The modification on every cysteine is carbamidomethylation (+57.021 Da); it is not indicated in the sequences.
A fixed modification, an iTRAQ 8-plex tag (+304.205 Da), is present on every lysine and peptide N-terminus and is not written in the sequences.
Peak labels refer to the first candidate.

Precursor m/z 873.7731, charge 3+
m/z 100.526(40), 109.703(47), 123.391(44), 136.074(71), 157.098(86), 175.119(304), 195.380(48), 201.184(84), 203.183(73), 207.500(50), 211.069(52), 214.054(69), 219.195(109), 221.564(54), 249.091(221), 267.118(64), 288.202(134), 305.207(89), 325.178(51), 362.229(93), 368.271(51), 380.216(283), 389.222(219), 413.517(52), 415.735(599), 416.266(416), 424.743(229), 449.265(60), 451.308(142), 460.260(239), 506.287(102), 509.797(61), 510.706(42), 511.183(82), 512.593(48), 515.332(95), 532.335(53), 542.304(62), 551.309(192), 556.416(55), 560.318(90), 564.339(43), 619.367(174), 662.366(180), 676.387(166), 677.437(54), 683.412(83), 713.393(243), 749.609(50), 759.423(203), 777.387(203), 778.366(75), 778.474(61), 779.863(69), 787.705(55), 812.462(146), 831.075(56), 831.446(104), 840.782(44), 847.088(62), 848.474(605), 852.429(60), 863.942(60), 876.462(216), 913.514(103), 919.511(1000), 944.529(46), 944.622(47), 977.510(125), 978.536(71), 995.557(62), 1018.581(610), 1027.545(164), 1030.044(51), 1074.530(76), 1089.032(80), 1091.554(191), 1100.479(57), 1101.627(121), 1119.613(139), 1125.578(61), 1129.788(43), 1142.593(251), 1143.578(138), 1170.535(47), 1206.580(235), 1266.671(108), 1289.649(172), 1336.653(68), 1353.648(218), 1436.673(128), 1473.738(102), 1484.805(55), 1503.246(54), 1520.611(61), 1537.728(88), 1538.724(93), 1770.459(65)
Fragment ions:
b8 919.511
b9 1018.581
b7 848.474
y4 416.266
y1 175.119
y7-CH4SO 713.393
y11 1206.580
int. TM[Oxidation] 249.091
y12 1353.648
y8 876.462
b6-H2O 759.423
y7 777.387
y10 1091.554
y6 662.366
b4 619.367
y12-CH4SO 1289.649
b5 676.387
y10-CH4SO 1027.545
y8-CH4SO 812.462
b10 1119.613
y2 288.202
y13-CH4SO 1436.673
y9 977.510
b10-H2O 1101.627
b11 1266.671
y9-CH4SO 913.514
b3 506.287
y5 515.332
b1 362.229
y14-CH4SO isotope 1538.724
y14-CH4SO 1537.728
int. VG 157.098
int. TM[Oxidation]FD 511.183
y10-NH3 1074.530
b2 449.265
Suggested sequence: GSGLGTAAVTM[Oxidation]FDNTVDM[Oxidation]VGAIR (very strong, 99%)
Mods: oxidation on M11 and oxidation on M18
Mass error: -0.5 ppm
Cleavages seen: 20 of 22
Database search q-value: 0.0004

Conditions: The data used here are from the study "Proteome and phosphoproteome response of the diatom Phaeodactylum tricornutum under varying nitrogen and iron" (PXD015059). The sample was sourced from Phaeodactylum tricornutum. The sample: material: cells. The digestion used trypsin. Spectrometer: LTQ Orbitrap Velos.